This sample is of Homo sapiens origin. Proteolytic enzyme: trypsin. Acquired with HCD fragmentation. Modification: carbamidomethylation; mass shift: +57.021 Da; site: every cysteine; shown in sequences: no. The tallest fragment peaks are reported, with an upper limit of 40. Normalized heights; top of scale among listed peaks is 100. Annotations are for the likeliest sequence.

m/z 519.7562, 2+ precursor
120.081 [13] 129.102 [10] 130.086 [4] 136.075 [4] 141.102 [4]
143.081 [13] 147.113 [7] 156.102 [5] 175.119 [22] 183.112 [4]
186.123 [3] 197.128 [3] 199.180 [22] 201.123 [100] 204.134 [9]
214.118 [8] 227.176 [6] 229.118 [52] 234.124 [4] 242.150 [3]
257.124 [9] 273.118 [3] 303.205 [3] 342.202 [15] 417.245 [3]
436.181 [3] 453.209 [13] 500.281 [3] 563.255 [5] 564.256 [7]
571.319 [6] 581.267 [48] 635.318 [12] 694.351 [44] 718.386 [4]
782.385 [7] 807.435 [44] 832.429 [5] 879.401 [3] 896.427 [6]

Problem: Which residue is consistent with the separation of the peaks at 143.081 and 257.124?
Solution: Spacing 114.043 -> asparagine (N), residue mass 114.043.

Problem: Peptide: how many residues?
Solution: A total of 9 residues.

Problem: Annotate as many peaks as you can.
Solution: 143.081 b1, 120.081 imm(F), 635.318 y6, 129.102 y1-H2O, 257.124 b2, 204.134 y2, 782.385 y7, 147.113 y1, 571.319 y6-CH4SO, 896.427 y8, 832.429 y8-CH4SO, 718.386 y7-CH4SO, 130.086 y1-NH3, 417.245 y4, 186.123 y2-H2O, 879.401 y8-NH3, 500.281 y5-CH4SO, 303.205 y3

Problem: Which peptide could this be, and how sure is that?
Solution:
1. [Carbamyl]-VNFAM[Oxidation]NVGK, very likely, 90%

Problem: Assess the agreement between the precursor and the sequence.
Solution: Calculation gives m/z 519.7555, hence an error of +1.4 ppm.

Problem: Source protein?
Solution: Pyruvate kinase PKM (PKM, P14618), residues 490 to 498.

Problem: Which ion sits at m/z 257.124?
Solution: m/z 257.124 is b2: the first 2 residues (VN), charge 1+.